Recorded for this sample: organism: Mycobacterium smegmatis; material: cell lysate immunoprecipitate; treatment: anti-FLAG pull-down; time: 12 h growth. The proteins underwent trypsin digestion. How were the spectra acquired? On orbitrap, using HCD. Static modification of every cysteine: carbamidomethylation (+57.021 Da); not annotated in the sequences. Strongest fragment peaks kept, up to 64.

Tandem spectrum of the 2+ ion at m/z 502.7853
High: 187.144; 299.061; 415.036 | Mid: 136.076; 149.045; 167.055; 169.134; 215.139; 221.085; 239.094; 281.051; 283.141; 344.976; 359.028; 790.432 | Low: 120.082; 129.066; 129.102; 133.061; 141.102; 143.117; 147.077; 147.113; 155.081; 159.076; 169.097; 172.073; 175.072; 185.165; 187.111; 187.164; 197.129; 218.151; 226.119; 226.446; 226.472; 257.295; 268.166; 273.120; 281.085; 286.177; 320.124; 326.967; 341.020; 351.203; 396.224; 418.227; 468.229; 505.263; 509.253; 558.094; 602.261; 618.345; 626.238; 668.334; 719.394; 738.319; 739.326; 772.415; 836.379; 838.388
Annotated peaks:
y1: 147.113
y2: 218.151
y4: 418.227
y5: 505.263
y6: 618.345
y7: 719.394
y8: 790.432
b2: 215.139
b3: 286.177
y1-H2O: 129.102
y8-H2O: 772.415
b2-H2O: 197.129
b3-H2O: 268.166
a2: 187.144
Peptide call: TLATLSAEAK (confidence 0.99)
Modifications: none
Formula: C43H77N11O16
Calculated mass: 1003.5550 Da
Precursor mass error: +1.1 ppm
Intensity explained: 25%
Backbone bonds with an ion: 7 of 9